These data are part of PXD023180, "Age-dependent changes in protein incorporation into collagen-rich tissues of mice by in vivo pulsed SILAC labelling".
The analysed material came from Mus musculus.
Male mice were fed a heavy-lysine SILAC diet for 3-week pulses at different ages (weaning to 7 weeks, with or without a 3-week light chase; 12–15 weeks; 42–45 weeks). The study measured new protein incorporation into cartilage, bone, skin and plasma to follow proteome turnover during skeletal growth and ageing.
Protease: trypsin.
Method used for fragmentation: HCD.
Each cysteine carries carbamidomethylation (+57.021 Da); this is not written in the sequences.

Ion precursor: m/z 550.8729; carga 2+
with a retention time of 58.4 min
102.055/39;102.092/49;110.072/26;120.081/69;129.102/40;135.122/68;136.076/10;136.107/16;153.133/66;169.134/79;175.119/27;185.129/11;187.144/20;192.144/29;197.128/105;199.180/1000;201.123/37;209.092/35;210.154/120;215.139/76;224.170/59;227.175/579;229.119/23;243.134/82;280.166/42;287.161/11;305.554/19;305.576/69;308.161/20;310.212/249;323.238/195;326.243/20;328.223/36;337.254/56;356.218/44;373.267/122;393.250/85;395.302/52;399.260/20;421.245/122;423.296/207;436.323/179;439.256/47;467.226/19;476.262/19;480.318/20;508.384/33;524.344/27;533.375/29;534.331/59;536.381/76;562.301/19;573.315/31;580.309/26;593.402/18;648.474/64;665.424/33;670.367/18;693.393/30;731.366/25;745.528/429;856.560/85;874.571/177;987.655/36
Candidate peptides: {"LLEPVLLLGK[Label:13C(6)]": "firm"}
Mods: a heavy SILAC label on K10
Chemical formula: C47[13C]6H95N11O13
Mass error: +0.0 ppm
Share of listed intensity explained: 78%
Bond coverage: 8 of 9
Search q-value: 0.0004
Protein's organism: Mus musculus
Order taken from the database: V5-L6
Fragment assignments:
imm. E 102.055
y(1)-H2O 135.122
y(1)-NH3 136.107
y(1) 153.133
PV-CO internal 169.134
y(2)-H2O 192.144
PV internal 197.128
a(2) 199.180
y(2) 210.154
LE-CO internal 215.139
b(2) 227.175
LE internal 243.134
PVL internal 310.212
y(3) 323.238
VLL internal 326.243
a(3) 328.223
b(3) 356.218
y(7)++ 373.267
PVLL internal 423.296
y(4) 436.323
LEPV internal 439.256
b(5)-H2O 534.331
PVLLL internal 536.381
PVLLLG internal 593.402
y(6) 648.474
b(6) 665.424
y(7) 745.528
y(8)-H2O 856.560
y(8) 874.571
y(9) 987.655